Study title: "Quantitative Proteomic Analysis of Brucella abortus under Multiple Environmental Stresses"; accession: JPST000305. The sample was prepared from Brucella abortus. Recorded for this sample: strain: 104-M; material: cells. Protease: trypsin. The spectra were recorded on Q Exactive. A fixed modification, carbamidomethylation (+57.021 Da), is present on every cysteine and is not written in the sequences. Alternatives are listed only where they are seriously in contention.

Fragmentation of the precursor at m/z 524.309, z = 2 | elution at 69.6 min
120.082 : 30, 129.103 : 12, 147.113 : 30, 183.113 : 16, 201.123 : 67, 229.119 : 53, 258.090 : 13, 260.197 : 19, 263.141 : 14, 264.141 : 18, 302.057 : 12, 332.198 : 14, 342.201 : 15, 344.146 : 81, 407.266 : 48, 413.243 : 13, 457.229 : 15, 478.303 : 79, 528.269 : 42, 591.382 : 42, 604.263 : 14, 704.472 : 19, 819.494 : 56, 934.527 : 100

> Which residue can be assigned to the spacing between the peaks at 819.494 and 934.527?
Taking the difference yields 115.033, in agreement with aspartate (D), residue mass 115.027.

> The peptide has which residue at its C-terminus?
Lysine [K].

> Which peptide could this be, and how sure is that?
IDDLIAFLK (secure)

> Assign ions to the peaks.
934.527 [y8], 344.146 [b3], 478.303 [y4], 201.123 [a2], 819.494 [y7], 229.119 [b2], 407.266 [y3], 591.382 [y5], 120.082 [imm(F)], 147.113 [y1], 260.197 [y2], 704.472 [y6], 457.229 [b4], 342.201 [int. DLI], 332.198 [int. IAF], 413.243 [int. DLIA], 129.103 [y1-H2O]

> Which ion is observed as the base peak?
You are looking at y8 at m/z 934.527, which corresponds to the last 8 residues (DDLIAFLK), charge 1+.

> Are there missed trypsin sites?
None were missed.

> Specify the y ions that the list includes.
y1, y2, y3, y4, y5, y6, y7 and y8.

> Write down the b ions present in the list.
b2, b3 and b4.